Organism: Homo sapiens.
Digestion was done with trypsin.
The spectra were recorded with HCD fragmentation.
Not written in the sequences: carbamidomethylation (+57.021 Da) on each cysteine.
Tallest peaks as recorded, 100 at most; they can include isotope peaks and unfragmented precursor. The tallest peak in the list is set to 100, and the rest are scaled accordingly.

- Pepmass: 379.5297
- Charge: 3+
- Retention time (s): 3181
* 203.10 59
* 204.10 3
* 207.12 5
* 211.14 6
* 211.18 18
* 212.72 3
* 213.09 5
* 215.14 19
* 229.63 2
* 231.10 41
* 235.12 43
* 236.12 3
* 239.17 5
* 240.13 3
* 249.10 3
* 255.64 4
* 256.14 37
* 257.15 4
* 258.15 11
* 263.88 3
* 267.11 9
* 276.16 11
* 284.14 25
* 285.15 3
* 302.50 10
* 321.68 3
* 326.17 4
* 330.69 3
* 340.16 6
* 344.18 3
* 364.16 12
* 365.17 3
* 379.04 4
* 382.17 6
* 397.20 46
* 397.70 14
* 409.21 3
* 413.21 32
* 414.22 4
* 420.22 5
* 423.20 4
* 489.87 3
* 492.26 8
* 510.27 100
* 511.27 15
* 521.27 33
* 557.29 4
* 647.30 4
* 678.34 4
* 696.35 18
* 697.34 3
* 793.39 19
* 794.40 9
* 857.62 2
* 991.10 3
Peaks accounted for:
m/z 276.16: y2
m/z 413.21: y3
m/z 510.27: y4
m/z 255.64: y4^2
m/z 696.35: y5
m/z 793.39: y6
m/z 397.20: y6^2
m/z 231.10: b2
m/z 344.18: b3
m/z 258.15: y2-H2O
m/z 492.26: y4-H2O
m/z 678.34: y5-H2O
m/z 340.16: y5-NH3^2
m/z 213.09: b2-H2O
m/z 326.17: b3-H2O
m/z 203.10: a2
m/z 207.12: internal-PH-CO
m/z 211.14: internal-LP
m/z 235.12: internal-PH
m/z 249.10: internal-HE-H2O
m/z 256.14: internal-PW-CO
m/z 267.11: internal-HE
m/z 284.14: internal-PW
m/z 364.16: internal-PHE
m/z 647.30: internal-PWPHE
m/z 204.10: a2+i
m/z 236.12: internal-PH+i
m/z 257.15: internal-PW-CO+i
m/z 365.17: internal-PHE+i
m/z 397.70: y6^2+i
m/z 414.22: y3+i
m/z 511.27: y4+i
m/z 697.34: y5+i
m/z 794.40: y6+i
Suggested sequence: TELPWPHEK (confidence 99%)
PTMs: none | Formula: C53H77N13O15 | Precursor error: +0.9 ppm | Intensity explained: 81% | From protein: Hemopexin (HPX, P02790) | Taxon: Homo sapiens | Precursor neutral mass: 1135.567 Da | Termini: one end was not made by the enzyme | Order not fixed by the main ion series: T1-E2, E8-K9